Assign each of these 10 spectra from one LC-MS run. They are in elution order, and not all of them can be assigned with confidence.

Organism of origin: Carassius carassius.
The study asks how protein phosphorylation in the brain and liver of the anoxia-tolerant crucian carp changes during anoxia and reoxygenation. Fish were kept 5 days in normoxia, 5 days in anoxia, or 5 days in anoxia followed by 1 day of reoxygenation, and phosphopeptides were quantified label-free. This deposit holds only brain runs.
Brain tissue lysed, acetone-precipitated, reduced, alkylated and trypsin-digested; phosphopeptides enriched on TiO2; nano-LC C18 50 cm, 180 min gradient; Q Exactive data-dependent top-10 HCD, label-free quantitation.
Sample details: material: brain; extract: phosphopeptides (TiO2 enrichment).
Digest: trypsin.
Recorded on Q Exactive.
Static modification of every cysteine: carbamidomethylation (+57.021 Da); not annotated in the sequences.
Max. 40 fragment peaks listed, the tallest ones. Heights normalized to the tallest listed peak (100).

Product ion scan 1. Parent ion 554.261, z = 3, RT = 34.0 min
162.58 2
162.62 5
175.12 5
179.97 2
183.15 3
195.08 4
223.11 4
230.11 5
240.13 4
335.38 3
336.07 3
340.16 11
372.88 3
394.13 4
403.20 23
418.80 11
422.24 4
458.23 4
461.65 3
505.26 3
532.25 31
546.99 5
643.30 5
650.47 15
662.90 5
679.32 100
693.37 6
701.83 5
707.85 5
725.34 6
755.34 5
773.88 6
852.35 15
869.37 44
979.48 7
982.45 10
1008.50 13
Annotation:
y1	175.12
b2-NH3	195.08
y5++	340.16
y3	403.20
y4	532.25
y5	679.32
y12++	725.34
b8-NH3	852.35
b8	869.37
b9	982.45
Likeliest peptide: NPARDEEGIFENNR (0.99)

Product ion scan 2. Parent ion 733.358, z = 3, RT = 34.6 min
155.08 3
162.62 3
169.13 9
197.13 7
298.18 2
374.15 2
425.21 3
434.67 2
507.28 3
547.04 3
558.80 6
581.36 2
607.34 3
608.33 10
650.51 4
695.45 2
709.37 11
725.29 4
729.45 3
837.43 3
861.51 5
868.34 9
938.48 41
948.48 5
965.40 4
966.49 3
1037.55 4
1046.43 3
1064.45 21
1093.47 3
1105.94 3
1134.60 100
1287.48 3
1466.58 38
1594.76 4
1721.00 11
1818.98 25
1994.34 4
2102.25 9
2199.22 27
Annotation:
internal PV-CO	169.13
internal PV	197.13
internal PVT	298.18
b8++	434.67
y5	507.28
y11-H2O++	558.80
y6	608.33
y7	709.37
y8	837.43
b8	868.34
y9	938.48
b9	965.40
b10-H3PO4	966.49
y10	1037.55
b10-H2O	1046.43
b10	1064.45
y11	1134.60
Likeliest peptide: TSTS[Phospho]PAKDPVPVTQTTSATTK (0.65) / TST[Phospho]SPAKDPVPVTQTTSATTK (0.10) / TS[Phospho]TSPAKDPVPVTQTTSATTK (0.10) / T[Phospho]STSPAKDPVPVTQTTSATTK (0.05)

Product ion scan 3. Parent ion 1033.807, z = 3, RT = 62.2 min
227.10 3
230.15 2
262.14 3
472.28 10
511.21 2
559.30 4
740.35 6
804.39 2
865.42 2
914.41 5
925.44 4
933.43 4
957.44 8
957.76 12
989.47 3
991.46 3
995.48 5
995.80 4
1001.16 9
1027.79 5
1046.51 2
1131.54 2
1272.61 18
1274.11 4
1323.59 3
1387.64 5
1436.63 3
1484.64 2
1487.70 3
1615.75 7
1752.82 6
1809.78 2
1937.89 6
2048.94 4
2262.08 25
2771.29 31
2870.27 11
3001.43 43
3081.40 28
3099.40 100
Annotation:
b2	230.15
y2	262.14
y4	472.28
y5	559.30
b8-H3PO4	740.35
y7	804.39
b18-H3PO4++	865.42
b18++	914.41
y8	933.43
precursor-H3PO4+++	1001.16
precursor-H2O+++	1027.79
y9	1046.51
y21++	1131.54
y11	1272.61
b14	1484.64
y13	1487.70
y15	1615.75
y16	1752.82
b18-H2O	1809.78
y18	1937.89
y19-NH3	2048.94
y21	2262.08
y27	2870.27
precursor	3099.40
Likeliest peptide: KTPEGSAS[Phospho]PVQGQHGATNPELENMSPLDK (0.60) / KTPEGS[Phospho]ASPVQGQHGATNPELENMSPLDK (0.25) / none of these (0.15)

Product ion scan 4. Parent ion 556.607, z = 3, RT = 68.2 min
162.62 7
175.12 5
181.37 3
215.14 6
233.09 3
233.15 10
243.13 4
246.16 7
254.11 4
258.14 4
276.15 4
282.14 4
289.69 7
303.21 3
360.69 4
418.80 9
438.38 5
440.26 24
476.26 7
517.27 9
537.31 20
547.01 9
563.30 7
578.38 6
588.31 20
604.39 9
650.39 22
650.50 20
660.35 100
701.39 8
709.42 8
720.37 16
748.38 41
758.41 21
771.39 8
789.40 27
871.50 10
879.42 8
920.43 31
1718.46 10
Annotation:
internal IT	215.14
internal IE	243.13
y2-H2O	258.14
y2	276.15
b4-H3PO4	440.26
y4	476.26
y9++	517.27
b5-H3PO4	537.31
y5	563.30
b6-H3PO4	650.39
y6	660.35
b6	748.38
y7-H2O	771.39
y7	789.40
b7	879.42
y8	920.43
Likeliest peptide: RITS[Phospho]PLMEPSSIEK (0.80) / RIT[Phospho]SPLMEPSSIEK (0.15)

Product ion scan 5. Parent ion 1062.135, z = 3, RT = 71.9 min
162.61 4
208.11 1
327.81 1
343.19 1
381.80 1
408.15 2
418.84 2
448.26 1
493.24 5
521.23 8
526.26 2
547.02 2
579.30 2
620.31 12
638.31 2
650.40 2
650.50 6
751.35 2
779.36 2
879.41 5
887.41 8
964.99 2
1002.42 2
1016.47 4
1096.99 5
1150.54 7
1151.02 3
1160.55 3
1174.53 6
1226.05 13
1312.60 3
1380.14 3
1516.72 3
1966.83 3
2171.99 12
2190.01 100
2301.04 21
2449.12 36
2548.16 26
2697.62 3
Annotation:
y4	526.26
b7-H3PO4	638.31
y7	887.41
y21-H2O++	1150.54
y21-NH3++	1151.02
y10	1174.53
y13	1516.72
y20-H2O	2171.99
y20	2190.01
y21-NH3	2301.04
y22	2449.12
y23	2548.16
Likeliest peptide: DGSS[Phospho]PIVMQPSSATETTQLTADSHHTSYR (0.65) / DGS[Phospho]SPIVMQPSSATETTQLTADSHHTSYR (0.20) / none of these (0.15)

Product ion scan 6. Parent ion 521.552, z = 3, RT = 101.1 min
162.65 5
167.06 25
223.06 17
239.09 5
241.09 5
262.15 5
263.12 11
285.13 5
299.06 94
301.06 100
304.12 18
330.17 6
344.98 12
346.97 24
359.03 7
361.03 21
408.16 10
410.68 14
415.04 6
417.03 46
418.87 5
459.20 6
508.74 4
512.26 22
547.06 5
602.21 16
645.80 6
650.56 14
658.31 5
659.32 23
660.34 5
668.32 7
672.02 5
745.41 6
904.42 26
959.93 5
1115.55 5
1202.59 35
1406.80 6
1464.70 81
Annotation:
y6++	330.17
y5	512.26
y13-H3PO4++	645.80
y6	659.32
y9	904.42
Likeliest peptide: SSGS[Phospho]FLGGMFGGNHK (0.60) / S[Phospho]SGSFLGGMFGGNHK (0.20) / SS[Phospho]GSFLGGMFGGNHK (0.10)

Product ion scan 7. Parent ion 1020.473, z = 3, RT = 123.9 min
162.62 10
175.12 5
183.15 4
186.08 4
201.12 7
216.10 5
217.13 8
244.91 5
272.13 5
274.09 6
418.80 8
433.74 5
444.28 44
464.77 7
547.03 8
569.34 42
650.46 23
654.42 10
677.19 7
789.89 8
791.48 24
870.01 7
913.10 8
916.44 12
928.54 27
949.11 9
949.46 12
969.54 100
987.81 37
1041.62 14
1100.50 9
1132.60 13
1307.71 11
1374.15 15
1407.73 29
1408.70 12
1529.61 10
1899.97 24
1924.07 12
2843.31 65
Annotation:
y1	175.12
b2	216.10
y7++	464.77
y9-NH3++	569.34
y6	791.48
y7	928.54
precursor-H3PO4+++	987.81
y8	1041.62
Likeliest peptide: TNPFGESGGSKSEES[Phospho]EDSILHQLYIVR (0.30) / TNPFGESGGSKSEESEDS[Phospho]ILHQLYIVR (0.25) / TNPFGESGGSKS[Phospho]EESEDSILHQLYIVR (0.15) / TNPFGESGGS[Phospho]KSEESEDSILHQLYIVR (0.10) / none of these (0.20)

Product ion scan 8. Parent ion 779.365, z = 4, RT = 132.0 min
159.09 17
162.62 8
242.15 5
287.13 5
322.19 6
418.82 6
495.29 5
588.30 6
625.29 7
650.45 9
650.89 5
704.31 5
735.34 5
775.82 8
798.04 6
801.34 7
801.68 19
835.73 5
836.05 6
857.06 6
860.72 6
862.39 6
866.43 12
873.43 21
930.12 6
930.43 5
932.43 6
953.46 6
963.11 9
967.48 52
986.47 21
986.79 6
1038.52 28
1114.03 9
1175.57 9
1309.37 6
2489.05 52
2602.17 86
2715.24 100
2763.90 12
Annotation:
internal QI	242.15
b4	287.13
y2	322.19
b6-H2O	495.29
y10++	588.30
y5	625.29
y21+++	801.34
y7	866.43
y8	967.48
y9	1038.52
y10	1175.57
y22	2489.05
y23	2602.17
y24	2715.24
Likeliest peptide: ASAGLLLSGPGRS[Phospho]MDMDISHATQISSEFR (0.30) / ASAGLLLS[Phospho]GPGRSMDMDISHATQISSEFR (0.30) / ASAGLLLSGPGRSMDMDIS[Phospho]HATQISSEFR (0.10) / AS[Phospho]AGLLLSGPGRSMDMDISHATQISSEFR (0.10)

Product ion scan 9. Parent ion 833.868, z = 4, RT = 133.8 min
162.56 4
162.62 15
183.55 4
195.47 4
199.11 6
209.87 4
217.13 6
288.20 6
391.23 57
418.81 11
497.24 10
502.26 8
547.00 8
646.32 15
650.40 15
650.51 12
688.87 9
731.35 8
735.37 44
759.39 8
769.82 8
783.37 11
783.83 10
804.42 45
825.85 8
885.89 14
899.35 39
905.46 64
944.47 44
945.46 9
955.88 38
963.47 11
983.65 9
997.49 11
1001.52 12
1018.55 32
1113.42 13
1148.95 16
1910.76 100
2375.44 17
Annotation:
y3	391.23
b5-H2O	497.24
y4-H2O	502.26
y14-H2O++	759.39
y7	804.42
b15++	899.35
y8	905.46
b16++	955.88
y9-NH3	1001.52
y9	1018.55
b19-H2O++	1113.42
b20-H2O++	1148.95
b16	1910.76
Likeliest peptide: SSRPSPVY[Phospho]MHTEDDDLMDSALTGNLEPFK (0.40) / SSRPS[Phospho]PVYMHTEDDDLMDSALTGNLEPFK (0.10) / none of these (0.50)

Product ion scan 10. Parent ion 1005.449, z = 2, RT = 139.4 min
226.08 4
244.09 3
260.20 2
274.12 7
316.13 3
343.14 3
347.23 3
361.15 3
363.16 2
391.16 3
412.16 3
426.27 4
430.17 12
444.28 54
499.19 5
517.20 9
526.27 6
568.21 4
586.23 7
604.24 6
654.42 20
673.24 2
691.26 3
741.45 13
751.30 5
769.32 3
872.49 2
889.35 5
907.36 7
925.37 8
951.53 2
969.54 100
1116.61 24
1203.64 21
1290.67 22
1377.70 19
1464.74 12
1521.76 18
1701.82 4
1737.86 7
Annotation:
b3-H3PO4	244.09
y2	260.20
internal PMS	316.13
y3	347.23
b4-H3PO4	391.16
y4-H2O	426.27
y4	444.28
internal PMSPI	526.27
y6	654.42
y7	741.45
y8	872.49
y9-H2O	951.53
y9	969.54
y10	1116.61
y11	1203.64
y12	1290.67
y13	1377.70
y14	1464.74
y15	1521.76
y17-H3PO4	1737.86
Likeliest peptide: SSS[Phospho]FGSSSSFPMSPIPSIK (0.60) / SS[Phospho]SFGSSSSFPMSPIPSIK (0.25) / S[Phospho]SSFGSSSSFPMSPIPSIK (0.10)